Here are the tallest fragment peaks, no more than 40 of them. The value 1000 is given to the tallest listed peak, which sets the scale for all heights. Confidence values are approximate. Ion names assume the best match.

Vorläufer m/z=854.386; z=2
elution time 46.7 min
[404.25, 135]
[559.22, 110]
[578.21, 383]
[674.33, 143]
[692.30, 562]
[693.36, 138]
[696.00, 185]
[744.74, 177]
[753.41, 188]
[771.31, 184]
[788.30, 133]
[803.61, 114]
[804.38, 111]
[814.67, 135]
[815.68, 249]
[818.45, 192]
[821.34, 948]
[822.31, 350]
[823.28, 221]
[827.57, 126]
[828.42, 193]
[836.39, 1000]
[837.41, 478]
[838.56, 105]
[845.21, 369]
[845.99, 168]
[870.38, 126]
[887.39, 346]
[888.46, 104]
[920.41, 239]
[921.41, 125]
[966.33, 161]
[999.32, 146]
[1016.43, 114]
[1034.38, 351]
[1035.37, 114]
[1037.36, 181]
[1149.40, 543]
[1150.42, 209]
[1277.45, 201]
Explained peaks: y3 +QTR (404.25); y4 +C[Propionamide] (578.21); y5 +N (692.30); y6 +E (821.34); y7 +V (920.41); y8 +N (1034.38); y9 +D (1149.40); y10 +Q (1277.45); y11 2+ +L (696.00); y12 2+ +D (753.41); b5 (559.22); b6 +D (674.33); b7 +N (788.30); b8 +V (887.39); b9 +E (1016.43); b7-NH3 (771.31); b8-NH3 (870.38); b9-NH3 (999.32); parent-H2O 2+ (845.21); y5 isotope (693.36); y6 isotope (822.31); b8 isotope (888.46); y7 isotope (921.41); y8 isotope (1035.37); y9 isotope (1150.42)
Ranked matches:
* TTDLQDNVENC[Propionamide]QTR (0.90)
Mods: propionamide on C11 | Calculated mass: 1706.7530 Da | Bonds covered: 10 of 13 | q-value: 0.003 | Residues whose order the peaks leave open: Q12-R14

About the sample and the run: The material is from Magallana gigas. Conditions of this sample: material: gill mitochondria; extract: phosphoprotein-enriched mitochondrial proteins. Proteins were proteolysed with trypsin. The data were collected using CID fragmentation. Expect fragment mass errors of up to 0.5 m/z.